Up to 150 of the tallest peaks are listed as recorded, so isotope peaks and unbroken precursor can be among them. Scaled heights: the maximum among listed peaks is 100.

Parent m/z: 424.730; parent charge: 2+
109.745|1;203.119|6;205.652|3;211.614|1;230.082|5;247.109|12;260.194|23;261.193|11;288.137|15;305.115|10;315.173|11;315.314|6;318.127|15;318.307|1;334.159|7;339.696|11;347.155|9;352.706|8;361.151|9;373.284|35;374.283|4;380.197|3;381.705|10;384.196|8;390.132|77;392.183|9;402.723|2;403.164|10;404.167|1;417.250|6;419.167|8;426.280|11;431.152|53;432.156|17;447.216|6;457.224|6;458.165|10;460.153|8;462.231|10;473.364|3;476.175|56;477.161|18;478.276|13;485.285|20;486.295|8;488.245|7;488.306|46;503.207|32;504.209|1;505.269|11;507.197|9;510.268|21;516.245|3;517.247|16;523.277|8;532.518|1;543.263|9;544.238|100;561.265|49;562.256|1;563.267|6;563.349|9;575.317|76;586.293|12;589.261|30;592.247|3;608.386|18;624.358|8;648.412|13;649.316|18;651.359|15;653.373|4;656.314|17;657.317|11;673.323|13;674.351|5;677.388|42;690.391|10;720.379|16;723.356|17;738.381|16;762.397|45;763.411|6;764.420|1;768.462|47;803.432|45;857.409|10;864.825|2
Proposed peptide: NT(-h2o)YDLIK (90%)
PTMs: dehydration on T2; Molecular formula: C39H61N9O12; Species: Flavobacterium johnsoniae; Precursor neutral mass: 847.445 Da; Residues the ladder does not order: N1-T2, I6-K7
Peaks accounted for:
y2	260.194
y3	373.284
y4	488.306
y5	651.359
b3	361.151
b4	476.175
b5	589.261
b4-H2O	458.165
a5	561.265

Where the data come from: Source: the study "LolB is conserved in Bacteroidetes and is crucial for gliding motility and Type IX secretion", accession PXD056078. The analysed material came from Flavobacterium johnsoniae. Digestion was done with trypsin. The spectra were recorded on timsTOF Pro.